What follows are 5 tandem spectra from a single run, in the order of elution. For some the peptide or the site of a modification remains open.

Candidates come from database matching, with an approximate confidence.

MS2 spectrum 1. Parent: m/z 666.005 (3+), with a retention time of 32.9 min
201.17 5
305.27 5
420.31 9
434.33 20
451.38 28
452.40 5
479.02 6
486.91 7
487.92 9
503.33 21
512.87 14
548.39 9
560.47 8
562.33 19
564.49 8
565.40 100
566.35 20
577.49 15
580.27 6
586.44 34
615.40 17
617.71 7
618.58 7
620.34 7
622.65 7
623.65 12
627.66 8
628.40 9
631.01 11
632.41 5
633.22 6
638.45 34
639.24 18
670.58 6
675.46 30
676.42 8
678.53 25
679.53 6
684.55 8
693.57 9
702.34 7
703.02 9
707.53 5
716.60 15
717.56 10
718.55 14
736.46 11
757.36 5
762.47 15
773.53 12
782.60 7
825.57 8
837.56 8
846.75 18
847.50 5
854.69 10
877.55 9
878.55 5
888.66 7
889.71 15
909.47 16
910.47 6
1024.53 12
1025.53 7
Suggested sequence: [+304.2054]-EQLSDM[+15.9949]M[+31.9898]MINK[+304.2054] - toss-up; [+304.2054]-EQLSDM[+15.9949]MM[+31.9898]INK[+304.2054] - toss-up; [+304.2054]-EQLSDMM[+31.9898]M[+15.9949]INK[+304.2054] - long shot
From protein: IQ motif containing GTPase activating protein 1 (Iqgap1, A0A8I6AJK7)
Ion assignments (top candidate): y1+ +K[+304.2054] = 451.38, y2+ +N = 565.40, y3+ +I = 678.53, y5++ +M[+31.9898]M = 486.91, y6++ +M[+15.9949] = 560.47, b1+ +[+304.2054]-E = 434.33, b2+ +Q = 562.33, b3+ +L = 675.46, b4+ +S = 762.47, b5+ +D = 877.55, b6+ +M[+15.9949] = 1024.53, b6++ = 512.87, b9++ +M[+31.9898]MI = 716.60, y2-NH3+ = 548.39, b9-H2O++ = 707.53, y1+ 13C = 452.40, y2+ 13C = 566.35, b3+ 13C = 676.42, y3+ 13C = 679.53, b5+ 13C = 878.55, b6+ 13C = 1025.53

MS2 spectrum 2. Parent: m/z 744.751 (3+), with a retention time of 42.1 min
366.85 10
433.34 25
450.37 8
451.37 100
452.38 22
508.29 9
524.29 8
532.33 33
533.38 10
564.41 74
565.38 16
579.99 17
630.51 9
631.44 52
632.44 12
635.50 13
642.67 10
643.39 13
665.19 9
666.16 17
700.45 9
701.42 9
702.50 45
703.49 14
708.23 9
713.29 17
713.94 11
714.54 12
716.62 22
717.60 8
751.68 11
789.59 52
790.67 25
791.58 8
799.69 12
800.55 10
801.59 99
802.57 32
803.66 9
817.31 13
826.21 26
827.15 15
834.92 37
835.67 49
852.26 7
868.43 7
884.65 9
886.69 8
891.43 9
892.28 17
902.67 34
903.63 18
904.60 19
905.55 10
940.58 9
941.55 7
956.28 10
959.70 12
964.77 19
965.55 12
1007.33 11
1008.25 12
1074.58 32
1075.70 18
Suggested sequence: [+304.2054]-QVVAVTGDGT[-18.0106]NDGPALK[+304.2054] - toss-up; [+304.2054]-QVVAVTGDGTND[-18.0106]GPALK[+304.2054] - long shot; [+304.2054]-QVVAVTGD[-18.0106]GTNDGPALK[+304.2054] - long shot
Ion assignments (top candidate): y1+ +K[+304.2054] = 451.37, y2+ +L = 564.41, y3+ +A = 635.50, y4++ +P = 366.85, y5+ +G = 789.59, y6+ +D = 904.60, y9++ +GT[-18.0106]N = 579.99, y11++ +GD = 666.16, y12++ +T = 716.62, b1+ +[+304.2054]-Q = 433.34, b2+ +V = 532.33, b3+ +V = 631.44, b4+ +A = 702.50, b6+ +VT = 902.67, b7+ +G = 959.70, b8+ +D = 1074.58, b11++ +GT[-18.0106]N = 665.19, b14++ +DGP = 799.69, b15++ +A = 834.92, y4-H2O+ = 714.54, y6-H2O+ = 886.69, b6-H2O+ = 884.65, b5+ or y14++ = 801.59, y1+ 13C = 452.38, b2+ 13C = 533.38, y2+ 13C = 565.38, b3+ 13C = 632.44, b4+ 13C = 703.49, y5+ 13C = 790.67, b6+ 13C = 903.63, y6+ 13C = 905.55, b8+ 13C = 1075.70

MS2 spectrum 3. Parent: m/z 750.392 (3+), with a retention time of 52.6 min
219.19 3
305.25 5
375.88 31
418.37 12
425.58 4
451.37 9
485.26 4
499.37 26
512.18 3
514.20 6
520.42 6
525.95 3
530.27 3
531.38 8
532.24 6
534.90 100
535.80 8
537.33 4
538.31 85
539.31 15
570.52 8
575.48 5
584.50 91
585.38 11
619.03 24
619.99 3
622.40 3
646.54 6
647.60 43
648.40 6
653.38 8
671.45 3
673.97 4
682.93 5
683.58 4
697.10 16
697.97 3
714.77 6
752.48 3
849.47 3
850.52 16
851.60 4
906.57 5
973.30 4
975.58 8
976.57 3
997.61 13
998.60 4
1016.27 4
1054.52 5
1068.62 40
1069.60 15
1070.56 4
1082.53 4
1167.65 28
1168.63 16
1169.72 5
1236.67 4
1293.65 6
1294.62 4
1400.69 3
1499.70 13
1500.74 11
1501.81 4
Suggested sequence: unidentified

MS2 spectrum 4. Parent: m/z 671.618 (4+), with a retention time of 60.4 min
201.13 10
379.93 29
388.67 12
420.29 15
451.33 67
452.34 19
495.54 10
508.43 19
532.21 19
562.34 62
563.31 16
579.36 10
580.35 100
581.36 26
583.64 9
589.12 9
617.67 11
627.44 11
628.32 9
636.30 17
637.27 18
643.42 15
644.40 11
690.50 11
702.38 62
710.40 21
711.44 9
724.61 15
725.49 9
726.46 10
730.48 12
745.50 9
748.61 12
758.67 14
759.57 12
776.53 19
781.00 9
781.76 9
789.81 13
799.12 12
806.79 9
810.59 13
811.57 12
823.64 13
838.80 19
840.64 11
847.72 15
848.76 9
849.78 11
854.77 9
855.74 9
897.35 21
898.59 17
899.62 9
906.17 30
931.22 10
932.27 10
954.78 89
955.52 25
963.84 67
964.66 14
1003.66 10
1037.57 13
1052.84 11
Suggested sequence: [+304.2054]-FEELNADLFRGTLD[-18.0106]PVEK[+304.2054] - toss-up; [+304.2054]-FEELNADLFRGT[-18.0106]LDPVEK[+304.2054] - long shot
Ion assignments (top candidate): y1+ +K[+304.2054] = 451.33, y2+ +E = 580.35, y4+ +PV = 776.53, y10++ = 724.61, y11++ +L = 781.00, y12++ +D = 838.80, y14++ +NA = 931.22, b3+ +[+304.2054]-FEE = 710.40, b11++ = 799.12, b13++ +TL = 906.17, b14++ +D[-18.0106] = 954.78, b16++ +PV = 1052.84, b12-H2O++ = 840.64, y2-H2O+ or b7++ = 562.34, b3+ 13C = 711.44

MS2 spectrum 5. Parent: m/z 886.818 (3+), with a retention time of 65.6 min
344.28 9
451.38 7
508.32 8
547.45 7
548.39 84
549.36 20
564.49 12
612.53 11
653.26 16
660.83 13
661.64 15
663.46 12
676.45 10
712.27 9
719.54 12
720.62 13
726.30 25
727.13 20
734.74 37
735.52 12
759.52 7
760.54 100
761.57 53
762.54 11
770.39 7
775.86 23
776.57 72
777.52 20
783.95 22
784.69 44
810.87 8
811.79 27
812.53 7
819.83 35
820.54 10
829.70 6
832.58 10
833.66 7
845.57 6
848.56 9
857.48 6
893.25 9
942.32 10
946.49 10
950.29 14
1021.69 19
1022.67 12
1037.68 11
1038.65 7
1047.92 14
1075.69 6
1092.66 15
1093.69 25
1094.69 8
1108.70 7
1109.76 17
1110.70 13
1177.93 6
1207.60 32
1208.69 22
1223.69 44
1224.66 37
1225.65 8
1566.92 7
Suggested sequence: [+304.2054]-DSIVLNFNP[+15.9949]FVAFNPDPK[+304.2054] - likely
Ion assignments: y1+ +K[+304.2054] = 451.38, y2+ +P = 548.39, y3+ +D = 663.46, y4+ +P = 760.54, y6+ +FN = 1021.69, y7+ +A = 1092.66, y10++ +P[+15.9949]FV = 726.30, b4+ = 719.54, b5+ +L = 832.58, b6+ +N = 946.49, b7+ +F = 1093.69, b8+ +N = 1207.60, b10++ +P[+15.9949]F = 734.74, b11+ +V = 1566.92, b12++ +A = 819.83, b13++ +F = 893.25, b14++ +N = 950.29, b9++ or y9-H2O++ = 660.83, y2+ 13C = 549.36, y4+ 13C = 761.57, y6+ 13C = 1022.67, b7+ 13C = 1094.69, b8+ 13C = 1208.69

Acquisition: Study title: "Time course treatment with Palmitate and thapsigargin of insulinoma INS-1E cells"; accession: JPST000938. The specimen is from Rattus rattus. Sample details: material: INS-1E insulinoma cells; strain: INS-1E. Digestion enzyme: trypsin. Fragmentation by CID; spectra measured on LTQ Orbitrap Velos. Fragment m/z values are accurate only to about 0.5.